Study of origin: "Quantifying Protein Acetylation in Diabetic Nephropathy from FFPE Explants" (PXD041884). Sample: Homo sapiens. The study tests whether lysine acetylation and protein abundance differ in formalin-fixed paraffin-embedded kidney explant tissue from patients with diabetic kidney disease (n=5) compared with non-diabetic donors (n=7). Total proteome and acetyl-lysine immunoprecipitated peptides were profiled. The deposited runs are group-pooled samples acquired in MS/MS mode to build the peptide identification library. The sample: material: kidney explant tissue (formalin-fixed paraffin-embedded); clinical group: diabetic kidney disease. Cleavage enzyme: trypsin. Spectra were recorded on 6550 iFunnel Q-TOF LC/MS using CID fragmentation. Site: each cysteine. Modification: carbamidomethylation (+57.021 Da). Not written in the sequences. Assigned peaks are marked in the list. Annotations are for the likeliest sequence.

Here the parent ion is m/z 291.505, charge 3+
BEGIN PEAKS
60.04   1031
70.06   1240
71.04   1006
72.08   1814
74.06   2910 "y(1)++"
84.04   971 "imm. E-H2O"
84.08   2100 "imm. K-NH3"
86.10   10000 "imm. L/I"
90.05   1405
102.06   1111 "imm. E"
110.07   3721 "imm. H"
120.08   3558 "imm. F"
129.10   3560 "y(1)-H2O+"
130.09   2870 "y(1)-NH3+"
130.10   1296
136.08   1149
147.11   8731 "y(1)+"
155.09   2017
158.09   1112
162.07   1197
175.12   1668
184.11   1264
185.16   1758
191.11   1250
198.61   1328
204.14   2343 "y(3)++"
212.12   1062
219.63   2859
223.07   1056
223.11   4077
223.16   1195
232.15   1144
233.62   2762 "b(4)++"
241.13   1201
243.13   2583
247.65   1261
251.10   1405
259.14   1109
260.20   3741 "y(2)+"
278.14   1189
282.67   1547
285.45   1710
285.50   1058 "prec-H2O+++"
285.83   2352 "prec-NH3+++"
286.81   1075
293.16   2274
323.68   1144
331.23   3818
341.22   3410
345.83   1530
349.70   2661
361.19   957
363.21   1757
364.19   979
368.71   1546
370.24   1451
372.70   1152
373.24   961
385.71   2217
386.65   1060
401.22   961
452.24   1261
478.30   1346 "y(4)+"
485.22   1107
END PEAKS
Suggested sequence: HKEAFLK
Confidence in the match: moderate
Competing matches: nothing close